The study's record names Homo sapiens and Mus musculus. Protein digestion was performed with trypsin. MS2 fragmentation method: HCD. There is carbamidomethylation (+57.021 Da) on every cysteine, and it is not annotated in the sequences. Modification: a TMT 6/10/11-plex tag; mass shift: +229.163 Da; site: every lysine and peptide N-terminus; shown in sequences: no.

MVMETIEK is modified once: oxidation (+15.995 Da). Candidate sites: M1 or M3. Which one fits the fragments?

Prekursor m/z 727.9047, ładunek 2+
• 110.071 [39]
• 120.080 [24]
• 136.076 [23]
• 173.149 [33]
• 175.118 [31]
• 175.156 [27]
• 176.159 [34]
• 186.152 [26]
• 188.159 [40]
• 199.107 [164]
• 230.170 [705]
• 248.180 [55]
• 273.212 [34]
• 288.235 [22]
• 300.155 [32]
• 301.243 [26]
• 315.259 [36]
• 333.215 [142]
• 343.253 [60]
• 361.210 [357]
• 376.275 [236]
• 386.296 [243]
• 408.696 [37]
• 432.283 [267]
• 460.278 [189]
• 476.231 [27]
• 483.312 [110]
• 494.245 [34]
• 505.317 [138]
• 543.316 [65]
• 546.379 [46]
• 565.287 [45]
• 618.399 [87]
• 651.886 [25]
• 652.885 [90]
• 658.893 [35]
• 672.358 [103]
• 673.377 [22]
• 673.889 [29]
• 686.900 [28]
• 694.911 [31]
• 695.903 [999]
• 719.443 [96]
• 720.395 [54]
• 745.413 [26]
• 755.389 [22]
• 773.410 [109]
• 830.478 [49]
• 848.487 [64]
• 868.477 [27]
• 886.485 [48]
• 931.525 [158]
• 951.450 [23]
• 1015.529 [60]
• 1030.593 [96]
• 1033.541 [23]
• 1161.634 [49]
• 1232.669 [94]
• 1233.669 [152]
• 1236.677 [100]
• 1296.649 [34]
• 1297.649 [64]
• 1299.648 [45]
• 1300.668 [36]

M3 accounts for b1 at 361.210 and b2 at 460.278, which M1 cannot do. The site is M3, and the peptide is written MVM[+15.9949]ETIEK.

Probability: 0.99
Peak assignments:
- 230.170: intact tag
- 333.215: a1
- 361.210: b1
- 376.275: y1
- 432.283: a2
- 460.278: b2
- 505.317: y2
- 543.316: b3-CH4SO
- 618.399: y3
- 672.358: b4-CH4SO
- 695.903: p-CH4SO++
- 719.443: y4
- 773.410: b5-CH4SO
- 830.478: y5-H2O
- 848.487: y5
- 886.485: b6-CH4SO
- 931.525: y6-CH4SO
- 1015.529: b7-CH4SO
- 1030.593: y7-CH4SO